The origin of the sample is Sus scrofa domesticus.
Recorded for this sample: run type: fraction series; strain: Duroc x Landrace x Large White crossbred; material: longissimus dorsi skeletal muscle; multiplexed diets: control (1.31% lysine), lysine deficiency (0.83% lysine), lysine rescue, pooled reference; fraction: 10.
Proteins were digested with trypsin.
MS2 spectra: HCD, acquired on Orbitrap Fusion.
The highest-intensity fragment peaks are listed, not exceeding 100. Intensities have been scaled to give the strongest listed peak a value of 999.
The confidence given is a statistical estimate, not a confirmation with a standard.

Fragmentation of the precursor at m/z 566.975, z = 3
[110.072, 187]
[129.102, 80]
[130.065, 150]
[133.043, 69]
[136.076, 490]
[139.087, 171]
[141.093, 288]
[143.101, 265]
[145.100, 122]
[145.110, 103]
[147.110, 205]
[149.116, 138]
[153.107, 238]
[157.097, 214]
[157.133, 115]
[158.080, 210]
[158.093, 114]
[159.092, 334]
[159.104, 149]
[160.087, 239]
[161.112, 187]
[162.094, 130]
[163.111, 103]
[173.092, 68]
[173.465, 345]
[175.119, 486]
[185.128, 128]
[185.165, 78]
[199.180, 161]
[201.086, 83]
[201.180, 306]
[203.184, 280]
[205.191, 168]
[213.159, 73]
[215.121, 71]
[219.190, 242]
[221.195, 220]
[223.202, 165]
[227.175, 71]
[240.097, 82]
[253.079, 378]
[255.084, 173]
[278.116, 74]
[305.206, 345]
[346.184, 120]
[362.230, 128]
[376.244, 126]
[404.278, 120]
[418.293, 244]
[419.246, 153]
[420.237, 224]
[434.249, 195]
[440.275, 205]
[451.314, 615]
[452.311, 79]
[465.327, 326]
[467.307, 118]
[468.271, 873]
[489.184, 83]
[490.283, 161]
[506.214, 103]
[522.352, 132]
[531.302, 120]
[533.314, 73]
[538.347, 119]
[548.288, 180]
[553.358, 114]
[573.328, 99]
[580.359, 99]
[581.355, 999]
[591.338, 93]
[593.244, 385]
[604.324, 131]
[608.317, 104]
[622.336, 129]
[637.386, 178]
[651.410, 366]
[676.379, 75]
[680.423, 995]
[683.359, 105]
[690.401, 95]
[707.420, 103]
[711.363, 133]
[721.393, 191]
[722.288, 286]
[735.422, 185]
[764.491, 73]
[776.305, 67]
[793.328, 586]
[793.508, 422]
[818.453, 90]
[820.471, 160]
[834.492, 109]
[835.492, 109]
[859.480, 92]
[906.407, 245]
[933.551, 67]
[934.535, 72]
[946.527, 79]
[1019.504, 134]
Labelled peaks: 175.119 -> y1 +R | 346.184 -> y3 +GN | 506.214 -> y4 +C[Carbamidomethyl] | 593.244 -> y5 +S | 722.288 -> y6 +E | 793.328 -> y7 +A | 906.407 -> y8 +I | 1019.504 -> y9 +L | 468.271 -> b1 +[iTRAQ8plex]-Y | 581.355 -> b2 +L | 680.423 -> b3 +V | 793.508 -> b4 +L | 158.093 -> y1-NH3 | 489.184 -> y4-NH3 | 776.305 -> y7-NH3 | 440.275 -> a1 | 553.358 -> a2 | 133.043 -> imm(C(cam)) | 136.076 -> imm(Y)
Shortlist:
- [iTRAQ8plex]-YLVLIAESC[Carbamidomethyl]GNR: almost certain, 99%
Mods: an iTRAQ 8-plex tag on the N-terminus and carbamidomethylation on C9
Formula: C67[13C]7H123N20[15N]O22S
Calculated mass: 1697.9077 Da
Explained intensity: 34%
Bonds covered: 10 of 11
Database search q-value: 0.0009
Precursor neutral mass: 1697.903 Da